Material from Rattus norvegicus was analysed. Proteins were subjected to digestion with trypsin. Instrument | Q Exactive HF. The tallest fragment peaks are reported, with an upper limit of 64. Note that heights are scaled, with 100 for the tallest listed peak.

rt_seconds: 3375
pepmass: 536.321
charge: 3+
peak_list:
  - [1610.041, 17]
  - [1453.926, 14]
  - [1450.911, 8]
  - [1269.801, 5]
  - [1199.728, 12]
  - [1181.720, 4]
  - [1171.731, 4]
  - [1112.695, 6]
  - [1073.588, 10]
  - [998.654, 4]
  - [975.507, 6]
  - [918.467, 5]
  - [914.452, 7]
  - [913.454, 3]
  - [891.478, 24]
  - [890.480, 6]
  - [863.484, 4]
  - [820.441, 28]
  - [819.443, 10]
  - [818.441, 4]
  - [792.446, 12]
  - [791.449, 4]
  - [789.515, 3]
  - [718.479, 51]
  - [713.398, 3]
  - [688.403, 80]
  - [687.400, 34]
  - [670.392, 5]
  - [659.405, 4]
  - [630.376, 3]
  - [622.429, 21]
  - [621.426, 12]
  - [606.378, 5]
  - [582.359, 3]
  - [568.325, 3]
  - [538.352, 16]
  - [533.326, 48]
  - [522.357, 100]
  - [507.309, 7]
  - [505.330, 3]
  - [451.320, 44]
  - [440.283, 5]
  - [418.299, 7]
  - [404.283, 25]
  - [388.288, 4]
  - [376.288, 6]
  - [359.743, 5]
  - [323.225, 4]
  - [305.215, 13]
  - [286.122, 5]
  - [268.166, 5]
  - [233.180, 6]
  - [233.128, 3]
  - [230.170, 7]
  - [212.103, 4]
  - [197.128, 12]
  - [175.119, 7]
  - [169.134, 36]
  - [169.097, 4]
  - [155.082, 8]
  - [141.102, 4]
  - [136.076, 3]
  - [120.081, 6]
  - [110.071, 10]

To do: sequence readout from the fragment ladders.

Precursor m/z 536.321, charge 3+, neutral mass 1605.941 Da.

The y series is read from the C-terminus and starts from water plus a proton (19.018):
y1 451.320: +432.302 = K(+304.21)
y2 522.357: +71.037 = A
y3 621.426: +99.069 = V
y4 718.479: +97.053 = P
y5 789.515: +71.036 = A
From the final y ion to the full peptide (MH+): 817.43 = residues left unassigned

The b series goes from the N-terminus, and its starting value is a proton (1.007):
b1 404.283: +403.276 = V with the terminal +304.21
b2 533.326: +129.043 = E
b3 630.376: +97.050 = P
b4 687.400: +57.024 = G
b5 818.441: +131.041 = M

The match is [TMTpro]-VEPGMAPVAK[TMTpro] (calculated mass 1605.941 Da).

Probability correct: 99%
Fragment ions: int. AP-CO at 141.102; int. PG at 155.082; int. AP at 169.097; int. PV-CO at 169.134; int. PV at 197.128; int. APV at 268.166; int. PGM at 286.122; whole tag at 305.215; y4++ at 359.743; a1 at 376.288; b1 at 404.283; y1 at 451.320; a2 at 505.330; y2 at 522.357; b2 at 533.326; y3 at 621.426; b3 at 630.376; a4 at 659.405; b4 at 687.400; y4 at 718.479; y5 at 789.515; b5 at 818.441